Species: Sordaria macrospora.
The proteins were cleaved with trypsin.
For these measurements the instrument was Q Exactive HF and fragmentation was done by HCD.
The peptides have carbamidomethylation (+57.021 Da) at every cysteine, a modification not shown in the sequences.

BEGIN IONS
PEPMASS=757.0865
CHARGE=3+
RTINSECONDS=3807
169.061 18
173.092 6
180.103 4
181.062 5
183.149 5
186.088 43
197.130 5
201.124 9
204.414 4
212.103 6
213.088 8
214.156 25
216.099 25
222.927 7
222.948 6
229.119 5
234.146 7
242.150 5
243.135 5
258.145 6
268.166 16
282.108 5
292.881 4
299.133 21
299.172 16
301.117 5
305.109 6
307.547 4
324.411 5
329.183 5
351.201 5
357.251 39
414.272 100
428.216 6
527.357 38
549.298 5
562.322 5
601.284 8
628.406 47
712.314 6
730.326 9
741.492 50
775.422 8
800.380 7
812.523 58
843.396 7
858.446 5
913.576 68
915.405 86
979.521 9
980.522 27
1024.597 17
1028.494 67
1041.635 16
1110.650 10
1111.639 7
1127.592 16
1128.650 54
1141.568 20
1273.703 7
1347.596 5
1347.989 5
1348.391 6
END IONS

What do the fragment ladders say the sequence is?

Precursor m/z 757.0865, charge 3+, neutral mass 2268.238 Da.

y ladder from the C-terminus, baseline water + proton = 19.018:
y? 357.251: +338.233 = residues left unassigned
y? 414.272: +57.021 = G
y? 527.357: +113.085 = L/I
y? 628.406: +101.049 = T
y? 741.492: +113.086 = L/I
y? 812.523: +71.031 = A
y? 913.576: +101.053 = T
y? 1041.635: +128.059 = Q
y? 1128.650: +87.015 = S
What remains between the final y ion and the whole peptide (MH+)? 1140.59 = residues left unassigned

b series from the N-terminal end, starting value H+ (1.007):
b2 186.088: +185.081 = possibly A + N, or G + Q
b3 299.172: +113.084 = L/I
b4 428.216: +129.044 = E
b? 800.380: +372.164 = tentatively W + W
b? 915.405: +115.025 = D
b? 1028.494: +113.089 = L/I
b? 1141.568: +113.074 = L/I

Result: {185.081}LE{372.164}DLLSQTALTLG{338.233}, incomplete where a mass is shown. Each L may be isoleucine.

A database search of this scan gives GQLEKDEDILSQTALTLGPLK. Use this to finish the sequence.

- GQ: calculated 185.080, observed 185.081
- KDE: calculated 372.164, observed 372.164
- PLK: calculated 338.232, observed 338.233
The peptide's calculated mass is 2268.221 Da.

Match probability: 0.99
Ion assignments:
169.061	b2-17
173.092	int. TA
186.088	b2
201.124	int. LS
214.156	int. QL-28
216.099	int. SQ
229.119	int. DI
242.150	int. QL
243.135	int. LE
258.145	int. EK
268.166	int. LGP
299.172	b3
329.183	int. LSQ
357.251	y3
414.272	y4
428.216	b4
527.357	y5
628.406	y6
741.492	y7
800.380	b7
812.523	y8
913.576	y9
915.405	b8
1024.597	y10-17
1028.494	b9
1041.635	y10
1110.650	y11-18
1111.639	y11-17
1128.650	y11
1141.568	b10